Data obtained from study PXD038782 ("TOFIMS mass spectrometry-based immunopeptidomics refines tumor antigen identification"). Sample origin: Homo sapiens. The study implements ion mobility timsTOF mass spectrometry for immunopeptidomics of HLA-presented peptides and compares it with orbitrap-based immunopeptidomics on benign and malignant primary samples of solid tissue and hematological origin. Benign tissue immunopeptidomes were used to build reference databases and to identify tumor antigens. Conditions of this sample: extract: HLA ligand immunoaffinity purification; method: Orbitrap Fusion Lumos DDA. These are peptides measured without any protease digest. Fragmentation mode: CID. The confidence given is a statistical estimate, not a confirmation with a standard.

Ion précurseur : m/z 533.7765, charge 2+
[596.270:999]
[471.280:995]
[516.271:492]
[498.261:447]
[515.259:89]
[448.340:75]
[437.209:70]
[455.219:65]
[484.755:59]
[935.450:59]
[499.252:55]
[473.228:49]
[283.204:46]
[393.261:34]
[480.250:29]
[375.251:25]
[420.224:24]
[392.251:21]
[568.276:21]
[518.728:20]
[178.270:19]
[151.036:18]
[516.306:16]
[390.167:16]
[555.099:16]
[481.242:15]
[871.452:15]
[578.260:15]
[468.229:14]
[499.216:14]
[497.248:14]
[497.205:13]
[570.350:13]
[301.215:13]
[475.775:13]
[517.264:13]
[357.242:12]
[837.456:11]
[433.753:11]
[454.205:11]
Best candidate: AYFDVPELI (90%)
Mods: none
Chemical formula: C52H75N9O15
Calculated monoisotopic mass: 1065.5383 Da
Share of listed intensity explained: 53%
Backbone bonds with an ion: 3 of 8
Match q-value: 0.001
From protein: CAP-Gly domain-containing linker protein 4 (CLIP4, Q8N3C7)
Location: 158-166
Taxon: Homo sapiens
Precursor neutral mass: 1065.538 Da
Labelled peaks: 471.280: y4, 570.350: y5, 497.205: b4, 596.270: b5, 935.450: b8, 578.260: b5-H2O, 568.276: a5